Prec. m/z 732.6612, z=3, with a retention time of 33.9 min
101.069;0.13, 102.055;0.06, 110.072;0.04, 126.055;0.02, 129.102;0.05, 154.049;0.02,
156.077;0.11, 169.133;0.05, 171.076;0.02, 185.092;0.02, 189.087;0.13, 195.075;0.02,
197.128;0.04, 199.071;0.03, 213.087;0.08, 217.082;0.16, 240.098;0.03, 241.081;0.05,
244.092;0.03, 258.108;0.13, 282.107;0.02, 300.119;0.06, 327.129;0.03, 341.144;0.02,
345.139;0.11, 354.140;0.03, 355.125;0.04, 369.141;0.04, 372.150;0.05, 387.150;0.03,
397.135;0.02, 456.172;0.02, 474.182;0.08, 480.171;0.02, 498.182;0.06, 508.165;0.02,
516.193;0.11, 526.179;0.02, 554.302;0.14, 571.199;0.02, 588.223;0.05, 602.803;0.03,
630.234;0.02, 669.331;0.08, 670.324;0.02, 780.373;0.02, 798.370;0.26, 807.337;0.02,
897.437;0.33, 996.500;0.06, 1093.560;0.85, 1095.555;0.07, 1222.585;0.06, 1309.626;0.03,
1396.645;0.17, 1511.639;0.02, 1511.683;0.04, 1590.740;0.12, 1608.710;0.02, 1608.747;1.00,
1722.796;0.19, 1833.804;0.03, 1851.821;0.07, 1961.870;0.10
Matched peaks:
156.077  y1
554.302  y4
669.331  y5
798.370  y6
897.437  y7
996.500  y8
1093.560  y9
1222.585  y10
1309.626  y11
1396.645  y12
1511.683  y13
1608.747  y14
1722.796  y15
1851.821  y16
217.082  b2
345.139  b3
474.182  b4
588.223  b5
780.373  y6-H2O
602.803  y10-H2O²⁺
1590.740  y14-H2O
1833.804  y16-H2O
1961.870  y17-H2O
199.071  b2-H2O
327.129  b3-H2O
456.172  b4-H2O
571.199  b5-NH3
189.087  a2
169.133  internal PV-CO
185.092  internal PD-CO
197.128  internal PV
213.087  internal PD
240.098  internal EQ-H2O
244.092  internal EN
258.108  internal EQ
282.107  internal PDS-H2O
300.119  internal PDS
341.144  internal ENP
354.140  internal QEN-H2O
369.141  internal EQE-H2O
372.150  internal QEN
387.150  internal EQE
516.193  internal PDSSE
102.055  Imm-E
110.072  Imm-H
Putative peptide: SEQENPDSSEPVVEDERLH (secure, 99%)
Formula: C89H138N26O39 | Precursor mass error: +0.1 ppm | Bonds covered: 15 of 18 | Species: Homo sapiens | Precursor neutral mass: 2194.962 Da | Order not fixed by the main ion series: S1-E2, E16-L18

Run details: The study covers Homo sapiens and Mus musculus. Islet or cell lysis in guanidine HCl, organic solvent precipitation, Oasis PRiME HLB µElution SPE, reduction and alkylation of lysates; nano LC-ESI positive on Q Exactive Plus, top-10 DDA plus targeted product ion scans; PEAKS search. Digestion enzyme: none used.